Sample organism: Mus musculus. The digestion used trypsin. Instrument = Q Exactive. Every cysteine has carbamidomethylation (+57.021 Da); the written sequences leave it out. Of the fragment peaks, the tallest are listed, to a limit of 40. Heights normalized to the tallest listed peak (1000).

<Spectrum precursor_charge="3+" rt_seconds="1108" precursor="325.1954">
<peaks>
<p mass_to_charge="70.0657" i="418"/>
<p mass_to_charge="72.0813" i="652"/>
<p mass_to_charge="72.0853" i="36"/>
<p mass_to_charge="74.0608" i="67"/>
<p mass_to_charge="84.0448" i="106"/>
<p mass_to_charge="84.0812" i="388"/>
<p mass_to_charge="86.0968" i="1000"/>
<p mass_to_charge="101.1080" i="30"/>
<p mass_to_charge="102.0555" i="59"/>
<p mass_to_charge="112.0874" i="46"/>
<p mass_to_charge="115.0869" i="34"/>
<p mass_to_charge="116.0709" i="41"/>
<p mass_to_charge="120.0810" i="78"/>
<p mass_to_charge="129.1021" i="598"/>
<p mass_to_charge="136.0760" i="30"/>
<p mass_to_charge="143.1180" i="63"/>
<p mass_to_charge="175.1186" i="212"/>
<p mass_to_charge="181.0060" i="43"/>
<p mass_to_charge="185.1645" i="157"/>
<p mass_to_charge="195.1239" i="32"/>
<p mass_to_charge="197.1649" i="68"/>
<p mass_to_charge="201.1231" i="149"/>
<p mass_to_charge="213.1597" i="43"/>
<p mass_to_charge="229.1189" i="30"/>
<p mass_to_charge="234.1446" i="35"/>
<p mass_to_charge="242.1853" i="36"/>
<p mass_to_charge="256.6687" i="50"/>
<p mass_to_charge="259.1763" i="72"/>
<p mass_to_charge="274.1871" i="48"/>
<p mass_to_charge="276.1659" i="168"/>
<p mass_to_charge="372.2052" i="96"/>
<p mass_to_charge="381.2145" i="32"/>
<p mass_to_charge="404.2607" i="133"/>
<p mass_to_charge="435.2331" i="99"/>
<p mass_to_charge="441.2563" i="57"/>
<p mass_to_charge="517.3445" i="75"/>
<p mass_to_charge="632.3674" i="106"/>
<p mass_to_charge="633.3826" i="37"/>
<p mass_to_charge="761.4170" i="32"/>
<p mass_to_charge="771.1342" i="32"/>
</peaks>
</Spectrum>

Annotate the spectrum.
m/z 175.1186: y1
m/z 276.1659: y2
m/z 404.2607: y3
m/z 517.3445: y4
m/z 259.1763: y4++
m/z 632.3674: y5
m/z 761.4170: y6
m/z 381.2145: y6++
m/z 213.1597: b2
m/z 372.2052: y6-H2O++
m/z 185.1645: a2
m/z 201.1231: int(VE-CO)
m/z 229.1189: int(VE)
m/z 242.1853: int(LK)
m/z 72.0813: imm. V
m/z 74.0608: imm. T
m/z 84.0448: imm. E-H2O
m/z 84.0812: imm. K-NH3
m/z 86.0968: imm. L/I
m/z 101.1080: imm. K
m/z 102.0555: imm. E
m/z 112.0874: imm. R-NH3

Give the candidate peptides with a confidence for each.
LVEDLKTR, confident, 98%